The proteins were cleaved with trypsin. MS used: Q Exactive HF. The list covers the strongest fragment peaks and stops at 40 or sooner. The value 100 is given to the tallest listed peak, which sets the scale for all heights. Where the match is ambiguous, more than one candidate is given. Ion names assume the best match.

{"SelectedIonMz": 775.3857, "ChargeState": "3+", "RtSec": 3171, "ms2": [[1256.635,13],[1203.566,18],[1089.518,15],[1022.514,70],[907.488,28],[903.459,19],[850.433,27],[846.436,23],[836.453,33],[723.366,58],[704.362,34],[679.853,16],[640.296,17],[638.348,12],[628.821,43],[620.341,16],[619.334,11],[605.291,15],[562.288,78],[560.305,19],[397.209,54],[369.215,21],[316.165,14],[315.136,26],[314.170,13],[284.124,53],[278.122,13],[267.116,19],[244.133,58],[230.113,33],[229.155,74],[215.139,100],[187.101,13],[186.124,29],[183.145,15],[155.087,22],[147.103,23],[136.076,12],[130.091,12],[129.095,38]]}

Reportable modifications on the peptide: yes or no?
None to report.

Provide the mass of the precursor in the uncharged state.
In daltons, 2323.135, from (m/z − 1.00728) × 3.

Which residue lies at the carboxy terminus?
K = lysine.

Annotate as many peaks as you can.
m/z 560.305: y5
m/z 723.366: y6 +Y
m/z 836.453: y7 +L
m/z 907.488: y8 +A
m/z 1022.514: y9 +D
m/z 605.291: b5
m/z 704.362: b6 +V
m/z 846.436: b8 +AA
m/z 903.459: b9 +G
m/z 1089.518: b11 +AD
m/z 1203.566: b12 +N
m/z 229.155: y2-NH3
m/z 136.076: imm(Y)

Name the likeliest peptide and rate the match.
KFEEAVAAGADNVDALYNEAVK (0.99)

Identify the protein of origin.
Small ribosomal subunit protein bS20 (rpsT, Q831Q7, Enterococcus faecalis), residues 34 to 55.

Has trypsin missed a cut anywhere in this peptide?
1; cleavage was missed after K1.

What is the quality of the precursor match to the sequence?
The theoretical value, m/z 775.3850, yields a relative error of +0.9 ppm.